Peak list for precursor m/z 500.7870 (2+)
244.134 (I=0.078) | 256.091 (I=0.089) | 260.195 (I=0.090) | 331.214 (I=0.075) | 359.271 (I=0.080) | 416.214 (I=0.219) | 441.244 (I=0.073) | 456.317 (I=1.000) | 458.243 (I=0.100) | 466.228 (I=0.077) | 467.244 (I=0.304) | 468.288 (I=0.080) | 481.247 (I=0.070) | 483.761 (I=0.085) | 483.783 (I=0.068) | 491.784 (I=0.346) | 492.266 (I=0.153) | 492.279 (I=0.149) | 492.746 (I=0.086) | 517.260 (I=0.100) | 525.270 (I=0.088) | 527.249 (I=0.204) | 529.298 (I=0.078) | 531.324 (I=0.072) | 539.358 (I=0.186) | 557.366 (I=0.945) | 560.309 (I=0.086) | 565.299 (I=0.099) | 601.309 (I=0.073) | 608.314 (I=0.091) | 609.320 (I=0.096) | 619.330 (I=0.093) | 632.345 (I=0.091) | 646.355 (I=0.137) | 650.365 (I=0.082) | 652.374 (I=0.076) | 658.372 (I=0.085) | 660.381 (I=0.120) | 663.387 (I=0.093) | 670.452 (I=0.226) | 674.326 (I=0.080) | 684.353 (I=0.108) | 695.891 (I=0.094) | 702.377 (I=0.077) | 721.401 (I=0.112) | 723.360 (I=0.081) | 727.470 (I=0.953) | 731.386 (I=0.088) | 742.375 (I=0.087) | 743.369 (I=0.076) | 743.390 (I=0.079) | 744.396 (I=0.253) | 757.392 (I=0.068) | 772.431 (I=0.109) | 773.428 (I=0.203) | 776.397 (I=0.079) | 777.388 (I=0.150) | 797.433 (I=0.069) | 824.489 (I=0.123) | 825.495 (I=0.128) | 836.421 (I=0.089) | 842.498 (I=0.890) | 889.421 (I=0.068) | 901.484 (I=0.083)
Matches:
1. GTDGLTPVIK | 99%
Monoisotopic mass: 999.5601 Da; Precursor mass error: -0.6 ppm; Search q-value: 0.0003; Neutral mass: 999.559 Da
Matched peaks:
ion	m/z
b3-H2O	256.091
y2	260.195
y3	359.271
y4	456.317
p-H2O(2+)	491.784
p-NH3(2+)	492.279
b6-H2O	527.249
y5-H2O	539.358
y5	557.366
y6	670.452
b8-H2O	723.360
y7	727.470
y8-H2O	824.489
y8-H2O isotope	825.495
y8	842.498

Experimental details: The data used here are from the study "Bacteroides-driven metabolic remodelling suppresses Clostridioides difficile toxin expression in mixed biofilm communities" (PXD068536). The sample was taken from Phocaeicola dorei CL02T00C15. Conditions of this sample: strain: CL02T00C15; medium: SAB+ broth. The proteins underwent trypsin digestion. Mass spectrometer used: timsTOF Pro.